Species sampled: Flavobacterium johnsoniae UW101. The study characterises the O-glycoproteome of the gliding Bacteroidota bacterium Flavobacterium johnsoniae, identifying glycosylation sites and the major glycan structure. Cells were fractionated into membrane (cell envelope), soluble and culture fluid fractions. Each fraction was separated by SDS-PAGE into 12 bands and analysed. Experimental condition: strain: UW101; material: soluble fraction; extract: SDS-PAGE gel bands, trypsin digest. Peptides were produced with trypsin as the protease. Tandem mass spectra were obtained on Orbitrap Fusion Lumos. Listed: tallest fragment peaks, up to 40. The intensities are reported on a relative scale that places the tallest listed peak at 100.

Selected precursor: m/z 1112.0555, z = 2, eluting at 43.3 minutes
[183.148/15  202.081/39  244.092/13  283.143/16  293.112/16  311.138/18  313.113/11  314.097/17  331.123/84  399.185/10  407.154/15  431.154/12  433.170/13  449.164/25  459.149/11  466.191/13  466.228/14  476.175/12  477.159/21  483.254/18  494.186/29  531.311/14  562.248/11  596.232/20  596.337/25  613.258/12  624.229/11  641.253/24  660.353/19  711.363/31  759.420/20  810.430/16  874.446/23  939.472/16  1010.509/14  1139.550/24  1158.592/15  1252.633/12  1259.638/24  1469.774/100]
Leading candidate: SNEYFIPITGNIDVEAEIAK (confidence 99%)
Modified residues: none
Elemental formula: C100H155N23O34
Calculated monoisotopic mass: 2222.1107 Da
Mass error: -6.4 ppm
Backbone bonds with an ion: 11 of 19
Protein match: Valine--tRNA ligase (valS, A5FHM0)
Ions assigned:
531.311  y5
660.353  y6
759.420  y7
874.446  y8
1158.592  y11
1259.638  y12
1469.774  y14
202.081  b2
331.123  b3
494.186  b4
641.253  b5
313.113  b3-H2O
314.097  b3-NH3
476.175  b4-H2O
477.159  b4-NH3
624.229  b5-NH3
466.191  a4
613.258  a5
244.092  internal-NE
283.143  internal-YF-CO
293.112  internal-EY
311.138  internal-YF
407.154  internal-NEY
483.254  internal-PITGN
596.337  internal-PITGNI